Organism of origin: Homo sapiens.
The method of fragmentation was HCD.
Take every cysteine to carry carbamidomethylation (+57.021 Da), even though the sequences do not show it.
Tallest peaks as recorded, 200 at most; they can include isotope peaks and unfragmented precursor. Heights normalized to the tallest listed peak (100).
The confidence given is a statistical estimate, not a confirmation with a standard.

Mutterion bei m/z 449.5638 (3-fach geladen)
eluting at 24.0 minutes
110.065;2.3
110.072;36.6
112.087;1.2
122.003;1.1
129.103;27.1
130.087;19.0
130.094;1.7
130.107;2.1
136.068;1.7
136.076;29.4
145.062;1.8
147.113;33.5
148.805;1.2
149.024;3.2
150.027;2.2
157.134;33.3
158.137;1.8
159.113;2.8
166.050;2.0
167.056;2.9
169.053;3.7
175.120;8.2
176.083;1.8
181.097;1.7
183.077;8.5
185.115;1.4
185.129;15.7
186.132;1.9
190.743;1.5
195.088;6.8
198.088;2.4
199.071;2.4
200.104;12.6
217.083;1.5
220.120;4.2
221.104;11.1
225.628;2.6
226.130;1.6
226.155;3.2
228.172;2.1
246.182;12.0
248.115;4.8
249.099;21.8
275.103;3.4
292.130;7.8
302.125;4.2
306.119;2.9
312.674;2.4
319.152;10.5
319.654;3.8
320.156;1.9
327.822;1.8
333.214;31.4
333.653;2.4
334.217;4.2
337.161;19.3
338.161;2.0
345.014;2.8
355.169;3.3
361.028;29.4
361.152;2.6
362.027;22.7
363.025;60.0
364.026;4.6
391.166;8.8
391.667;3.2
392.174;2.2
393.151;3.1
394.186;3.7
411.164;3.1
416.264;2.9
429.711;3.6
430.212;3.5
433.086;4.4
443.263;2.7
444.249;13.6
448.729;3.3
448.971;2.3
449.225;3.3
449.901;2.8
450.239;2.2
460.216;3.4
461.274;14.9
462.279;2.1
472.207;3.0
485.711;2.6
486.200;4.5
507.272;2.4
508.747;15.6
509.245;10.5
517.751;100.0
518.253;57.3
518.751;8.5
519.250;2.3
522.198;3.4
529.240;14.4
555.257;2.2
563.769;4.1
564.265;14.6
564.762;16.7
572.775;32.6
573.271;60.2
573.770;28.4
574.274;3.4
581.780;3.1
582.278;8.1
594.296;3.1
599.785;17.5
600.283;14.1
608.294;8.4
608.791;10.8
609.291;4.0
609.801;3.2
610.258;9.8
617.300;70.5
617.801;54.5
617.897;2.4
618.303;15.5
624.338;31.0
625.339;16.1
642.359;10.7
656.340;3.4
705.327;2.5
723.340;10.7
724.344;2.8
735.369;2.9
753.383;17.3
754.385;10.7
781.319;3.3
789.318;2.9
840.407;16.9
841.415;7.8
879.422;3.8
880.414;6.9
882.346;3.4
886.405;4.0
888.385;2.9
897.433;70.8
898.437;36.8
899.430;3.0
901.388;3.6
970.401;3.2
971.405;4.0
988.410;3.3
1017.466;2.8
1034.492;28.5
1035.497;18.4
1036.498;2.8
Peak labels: 110.07 [imm. H] | 129.10 [y1-H2O] | 130.09 [y1-NH3] | 130.11 [y1-H2O M+1] | 136.08 [imm. Y] | 145.06 [int. GS] | 147.11 [y1] | 157.13 [a2] | 158.14 [a2 M+1] | 185.13 [b2] | 186.13 [b2 M+1] | 195.09 [int. HG] | 199.07 [int. SE-H2O] | 200.10 [int. AQ] | 217.08 [int. SE] | 225.63 [b4++] | 226.13 [b4++ M+1] | 228.17 [y2-H2O] | 246.18 [y2] | 292.13 [int. YQ] | 312.67 [y5++] | 333.21 [y3] | 334.22 [y3 M+1] | 337.16 [int. AQH] | 338.16 [int. AQH M+1] | 394.19 [int. AQHG] | 411.16 [int. HGSE] | 443.26 [y4-H2O] | 444.25 [y4-NH3] | 461.27 [y4] | 462.28 [y4 M+1] | 507.27 [b5] | 508.75 [y9-H2O++] | 509.25 [y9-H2O++ M+1] | 517.75 [y9++] | 518.25 [y9++ M+1] | 518.75 [y9++ M+2] | 519.25 [y9++ M+3] | 572.78 [y10-H2O++] | 573.27 [y10-NH3++] | 573.77 [y10-NH3++ M+1] | 574.27 [y10-NH3++ M+2] | 581.78 [y10++] | 594.30 [b6] | 608.29 [y11-H2O++] | 608.79 [y11-NH3++] | 609.29 [y11-NH3++ M+1] | 617.30 [y11++] | 617.80 [y11++ M+1] | 618.30 [y11++ M+2] | 624.34 [y5] | 625.34 [y5 M+1] | 705.33 [b7-H2O] | 723.34 [b7] | 724.34 [b7 M+1] | 735.37 [y6-H2O] | 753.38 [y6] | 754.39 [y6 M+1] | 840.41 [y7] | 841.42 [y7 M+1] | 879.42 [y8-H2O] | 880.41 [y8-NH3] | 886.41 [b8] | 897.43 [y8] | 898.44 [y8 M+1] | 1017.47 [y9-NH3] | 1034.49 [y9] | 1035.50 [y9 M+1] | 1036.50 [y9 M+2]
First choice: LAQHGSEYQSVK
Confidence: 0.99
Mods: none
Monoisotopic mass: 1345.6626 Da
Precursor mass error: +5.1 ppm
Protein match: Procollagen-lysine,2-oxoglutarate 5-dioxygenase 1 (PLOD1, Q02809)
Protein positions: 337-348
Species: Homo sapiens